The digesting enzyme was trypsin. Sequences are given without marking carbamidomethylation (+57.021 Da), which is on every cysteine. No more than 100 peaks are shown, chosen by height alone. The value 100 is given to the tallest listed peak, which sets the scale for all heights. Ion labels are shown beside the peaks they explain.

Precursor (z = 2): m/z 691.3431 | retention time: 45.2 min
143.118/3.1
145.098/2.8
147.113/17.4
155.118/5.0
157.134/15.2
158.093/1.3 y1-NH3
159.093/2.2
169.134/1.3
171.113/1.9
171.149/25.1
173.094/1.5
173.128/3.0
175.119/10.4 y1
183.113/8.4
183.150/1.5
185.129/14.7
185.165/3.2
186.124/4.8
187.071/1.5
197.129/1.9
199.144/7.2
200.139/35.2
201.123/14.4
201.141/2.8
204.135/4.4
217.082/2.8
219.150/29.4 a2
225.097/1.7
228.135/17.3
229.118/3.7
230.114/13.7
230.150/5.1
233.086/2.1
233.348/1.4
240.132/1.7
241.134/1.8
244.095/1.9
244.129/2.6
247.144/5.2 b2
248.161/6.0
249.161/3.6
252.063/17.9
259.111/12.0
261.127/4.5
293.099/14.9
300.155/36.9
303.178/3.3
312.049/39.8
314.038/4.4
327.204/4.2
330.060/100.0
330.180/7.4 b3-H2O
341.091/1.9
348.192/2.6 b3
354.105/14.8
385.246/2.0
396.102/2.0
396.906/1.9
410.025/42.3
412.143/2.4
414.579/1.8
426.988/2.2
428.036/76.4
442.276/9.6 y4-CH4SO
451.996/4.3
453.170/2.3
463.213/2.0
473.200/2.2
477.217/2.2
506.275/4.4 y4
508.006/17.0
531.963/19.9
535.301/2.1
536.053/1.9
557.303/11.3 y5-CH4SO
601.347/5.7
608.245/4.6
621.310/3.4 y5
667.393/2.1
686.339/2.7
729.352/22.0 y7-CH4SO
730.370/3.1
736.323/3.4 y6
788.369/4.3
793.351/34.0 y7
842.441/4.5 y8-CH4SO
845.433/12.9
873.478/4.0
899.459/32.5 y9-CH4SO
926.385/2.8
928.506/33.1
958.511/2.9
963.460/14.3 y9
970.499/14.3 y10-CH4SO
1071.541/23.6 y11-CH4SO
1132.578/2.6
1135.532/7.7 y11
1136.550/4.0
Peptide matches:
- FVTAGLGDDAM[+15.9949]LR 90%
Modifications: oxidation on M11 | Molecular formula: C59H96N16O20S | Precursor mass error: +0.6 ppm | Matched intensity: 24% | Cleavages seen: 8 of 12 | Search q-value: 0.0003 | Observed mass: 1380.672 Da